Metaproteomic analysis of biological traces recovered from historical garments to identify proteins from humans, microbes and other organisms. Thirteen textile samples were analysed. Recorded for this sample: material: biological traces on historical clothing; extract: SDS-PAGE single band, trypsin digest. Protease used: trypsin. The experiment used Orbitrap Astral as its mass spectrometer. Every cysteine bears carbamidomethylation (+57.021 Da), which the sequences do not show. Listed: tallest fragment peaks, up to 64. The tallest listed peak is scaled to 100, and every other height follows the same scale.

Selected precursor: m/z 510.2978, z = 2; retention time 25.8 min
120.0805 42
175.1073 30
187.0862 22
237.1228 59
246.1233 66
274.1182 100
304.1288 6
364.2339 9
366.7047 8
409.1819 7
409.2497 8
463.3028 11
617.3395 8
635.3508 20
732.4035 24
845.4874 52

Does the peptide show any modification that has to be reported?
No reportable modification.

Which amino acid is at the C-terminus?
The residue is glycine (G).

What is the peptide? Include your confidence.
ILHVGDPLVG (99%)

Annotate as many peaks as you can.
* 845.4874 = b(8)
* 175.1073 = y(2)
* 732.4035 = b(7)
* 635.3508 = b(6)
* 463.3028 = b(4)
* 364.2339 = b(3)
* 366.7047 = b(7)++
* 617.3395 = b(6)-H2O
* 409.1819 = internal-HVGD

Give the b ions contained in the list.
b3, b4, b6, b7 and b8.

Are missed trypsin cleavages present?
Missed cleavages: none.